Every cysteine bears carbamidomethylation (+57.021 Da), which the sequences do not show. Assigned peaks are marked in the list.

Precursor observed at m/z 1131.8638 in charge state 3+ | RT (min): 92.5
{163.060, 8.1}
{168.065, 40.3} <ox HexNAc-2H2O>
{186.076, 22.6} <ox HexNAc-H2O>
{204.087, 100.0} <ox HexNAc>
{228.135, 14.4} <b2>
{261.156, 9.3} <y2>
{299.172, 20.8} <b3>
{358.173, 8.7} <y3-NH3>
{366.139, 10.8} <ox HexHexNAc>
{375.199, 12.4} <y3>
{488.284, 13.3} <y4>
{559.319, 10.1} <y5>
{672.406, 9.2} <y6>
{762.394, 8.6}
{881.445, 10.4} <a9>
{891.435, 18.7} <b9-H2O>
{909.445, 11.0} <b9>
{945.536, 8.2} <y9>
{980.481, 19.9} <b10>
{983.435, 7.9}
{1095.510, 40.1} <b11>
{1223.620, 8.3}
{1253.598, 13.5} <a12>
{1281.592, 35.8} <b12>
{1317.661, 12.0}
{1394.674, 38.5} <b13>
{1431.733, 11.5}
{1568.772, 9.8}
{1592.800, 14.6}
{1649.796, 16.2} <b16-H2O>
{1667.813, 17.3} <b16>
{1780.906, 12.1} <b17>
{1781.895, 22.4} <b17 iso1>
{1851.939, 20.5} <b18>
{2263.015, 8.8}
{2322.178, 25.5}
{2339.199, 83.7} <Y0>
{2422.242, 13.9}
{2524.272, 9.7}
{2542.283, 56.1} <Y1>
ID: LNALGESSHADWISSVLALNN(HexNAc2Hex4)K
How sure: very likely
Mods: an N-glycan of composition HexNAc2Hex4 on N21 | Chemical formula: C142H229N31O64 | Monoisotopic mass: 3392.5618 Da | Precursor error: +2.3 ppm | Intensity explained: 83%

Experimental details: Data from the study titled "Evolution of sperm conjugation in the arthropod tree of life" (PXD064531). Cleaved with trypsin. Acquisition instrument: Orbitrap Fusion Lumos.